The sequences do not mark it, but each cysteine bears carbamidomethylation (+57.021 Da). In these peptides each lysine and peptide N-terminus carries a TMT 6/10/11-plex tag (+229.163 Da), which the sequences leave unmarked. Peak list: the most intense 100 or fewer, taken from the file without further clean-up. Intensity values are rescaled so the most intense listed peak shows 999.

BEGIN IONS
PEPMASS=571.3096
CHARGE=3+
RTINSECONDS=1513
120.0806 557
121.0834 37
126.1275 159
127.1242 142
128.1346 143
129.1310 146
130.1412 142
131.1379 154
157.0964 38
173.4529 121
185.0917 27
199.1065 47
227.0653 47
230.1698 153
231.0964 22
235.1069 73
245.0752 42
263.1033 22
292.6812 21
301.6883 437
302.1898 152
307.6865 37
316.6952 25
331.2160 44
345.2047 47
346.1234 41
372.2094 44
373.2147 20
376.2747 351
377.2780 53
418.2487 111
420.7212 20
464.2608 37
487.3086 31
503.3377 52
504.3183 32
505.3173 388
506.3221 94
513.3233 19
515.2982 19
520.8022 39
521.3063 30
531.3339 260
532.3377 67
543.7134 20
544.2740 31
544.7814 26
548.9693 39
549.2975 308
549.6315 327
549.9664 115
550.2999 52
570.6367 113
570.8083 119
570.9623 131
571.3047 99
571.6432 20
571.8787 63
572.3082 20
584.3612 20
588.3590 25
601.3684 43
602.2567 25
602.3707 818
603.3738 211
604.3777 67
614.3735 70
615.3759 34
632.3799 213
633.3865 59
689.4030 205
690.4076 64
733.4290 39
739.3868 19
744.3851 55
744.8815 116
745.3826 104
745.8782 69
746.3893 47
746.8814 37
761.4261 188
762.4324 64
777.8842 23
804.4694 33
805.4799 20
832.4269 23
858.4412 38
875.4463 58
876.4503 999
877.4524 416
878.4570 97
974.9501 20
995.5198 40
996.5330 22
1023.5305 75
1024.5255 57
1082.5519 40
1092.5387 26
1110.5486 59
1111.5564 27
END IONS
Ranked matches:
1. TSLTEDFSPEK | secure
PTMs: only the fixed ones; Precursor mass error: -0.7 ppm; Matched intensity: 74%; Bond coverage: 10 of 10; Order not fixed by the main ion series: none
Assigned peaks:
| m/z | ion |
|---|---|
| 120.0806 | immonium F |
| 121.0834 | immonium F isotope |
| 126.1275 | reporter ion |
| 127.1242 | reporter ion |
| 128.1346 | reporter ion |
| 129.1310 | reporter ion |
| 130.1412 | reporter ion |
| 131.1379 | reporter ion |
| 157.0964 | internal-SP-CO |
| 185.0917 | internal-SP |
| 227.0653 | internal-ED-H2O |
| 230.1698 | intact tag |
| 231.0964 | internal-TE |
| 235.1069 | internal-FS |
| 245.0752 | internal-ED |
| 263.1033 | internal-DF |
| 292.6812 | y3-H2O++ |
| 301.6883 | y3++ |
| 302.1898 | y3++ isotope |
| 331.2160 | b1 |
| 345.2047 | y4++ |
| 346.1234 | internal-TED |
| 376.2747 | y1 |
| 377.2780 | y1 isotope |
| 418.2487 | b2 |
| 487.3086 | y2-H2O |
| 503.3377 | a3 |
| 505.3173 | y2 |
| 506.3221 | y2 isotope |
| 513.3233 | b3-H2O |
| 531.3339 | b3 |
| 532.3377 | b3 isotope |
| 571.3047 | prec+++ |
| 571.6432 | prec+++ isotope |
| 584.3612 | y3-H2O |
| 602.3707 | y3 |
| 603.3738 | y3 isotope |
| 604.3777 | y3 2nd isotope |
| 614.3735 | b4-H2O |
| 615.3759 | b4-H2O isotope |
| 632.3799 | b4 |
| 633.3865 | b4 isotope |
| 689.4030 | y4 |
| 690.4076 | y4 isotope |
| 733.4290 | a5 |
| 761.4261 | b5 |
| 762.4324 | b5 isotope |
| 858.4412 | b6-H2O |
| 876.4503 | b6 |
| 877.4524 | b6 isotope |
| 878.4570 | b6 2nd isotope |
| 1082.5519 | a8 |
| 1092.5387 | b8-H2O |
| 1110.5486 | b8 |
| 1111.5564 | b8 isotope |

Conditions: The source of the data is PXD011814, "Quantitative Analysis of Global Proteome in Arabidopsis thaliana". Source organism: Arabidopsis thaliana. The sample: material: seedling. Proteolysis: trypsin. Mass spectrometer Q Exactive, fragmentation HCD.